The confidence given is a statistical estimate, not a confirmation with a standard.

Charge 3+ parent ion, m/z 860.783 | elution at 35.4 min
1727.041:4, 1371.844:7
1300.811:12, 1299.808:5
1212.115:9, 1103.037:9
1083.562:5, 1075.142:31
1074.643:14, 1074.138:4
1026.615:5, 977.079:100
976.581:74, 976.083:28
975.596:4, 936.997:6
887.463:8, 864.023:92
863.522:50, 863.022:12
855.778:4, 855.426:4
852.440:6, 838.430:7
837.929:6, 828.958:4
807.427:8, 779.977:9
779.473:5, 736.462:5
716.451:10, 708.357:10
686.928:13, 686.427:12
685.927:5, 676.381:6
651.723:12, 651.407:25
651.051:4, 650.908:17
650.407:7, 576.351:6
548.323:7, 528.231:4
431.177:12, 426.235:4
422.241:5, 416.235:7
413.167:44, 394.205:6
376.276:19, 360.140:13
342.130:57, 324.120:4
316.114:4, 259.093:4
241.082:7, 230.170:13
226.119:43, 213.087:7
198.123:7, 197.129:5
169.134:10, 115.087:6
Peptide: [TMT6plex]-ADVQRPQVVEYC[Carbamidomethyl]VVC[Carbamidomethyl]GDK[TMT6plex]
Est. probability: 0.90
Calculated mass: 2579.3242 Da | Intensity explained: 11% | Bond coverage: 7 of 17 | Neutral mass: 2579.327 Da | Order not fixed by the main ion series: A1-D2, V3-E10, Y11-C12, G16-D17
Fragment annotation:
1727.041:4 [unassigned], 1371.844:7 [unassigned]
1300.811:12 [unassigned], 1299.808:5 [unassigned]
1212.115:9 [unassigned], 1103.037:9 [b17(2+)]
1083.562:5 [unassigned], 1075.142:31 [unassigned]
1074.643:14 [unassigned], 1074.138:4 [unassigned]
1026.615:5 [unassigned], 977.079:100 [unassigned]
976.581:74 [unassigned], 976.083:28 [unassigned]
975.596:4 [unassigned], 936.997:6 [b14(2+)]
887.463:8 [b13(2+)], 864.023:92 [unassigned]
863.522:50 [unassigned], 863.022:12 [unassigned]
855.778:4 [unassigned], 855.426:4 [unassigned]
852.440:6 [unassigned], 838.430:7 [b12(2+) M+1]
837.929:6 [b12(2+)], 828.958:4 [unassigned]
807.427:8 [y5], 779.977:9 [unassigned]
779.473:5 [unassigned], 736.462:5 [unassigned]
716.451:10 [unassigned], 708.357:10 [y4]
686.928:13 [unassigned], 686.427:12 [unassigned]
685.927:5 [unassigned], 676.381:6 [b10(2+)]
651.723:12 [unassigned], 651.407:25 [unassigned]
651.051:4 [unassigned], 650.908:17 [unassigned]
650.407:7 [unassigned], 576.351:6 [unassigned]
548.323:7 [y3], 528.231:4 [unassigned]
431.177:12 [unassigned], 426.235:4 [unassigned]
422.241:5 [unassigned], 416.235:7 [b2]
413.167:44 [unassigned], 394.205:6 [unassigned]
376.276:19 [y1], 360.140:13 [unassigned]
342.130:57 [unassigned], 324.120:4 [unassigned]
316.114:4 [unassigned], 259.093:4 [unassigned]
241.082:7 [unassigned], 230.170:13 [whole tag]
226.119:43 [unassigned], 213.087:7 [unassigned]
198.123:7 [unassigned], 197.129:5 [unassigned]
169.134:10 [unassigned], 115.087:6 [unassigned]

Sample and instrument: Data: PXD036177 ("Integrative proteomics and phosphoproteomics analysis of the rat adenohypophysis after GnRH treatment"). The sample is from Rattus norvegicus. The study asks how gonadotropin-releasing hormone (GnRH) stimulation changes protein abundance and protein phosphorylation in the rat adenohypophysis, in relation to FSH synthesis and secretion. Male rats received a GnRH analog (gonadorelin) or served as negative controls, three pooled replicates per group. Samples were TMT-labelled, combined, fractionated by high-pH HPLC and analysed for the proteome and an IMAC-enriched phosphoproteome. Sample details: material: adenohypophysis; multiplexed conditions: negative control and GnRH (gonadorelin) treated. Peptides were produced with trypsin as the protease. Instrument: Q Exactive HF (fragmentation by HCD).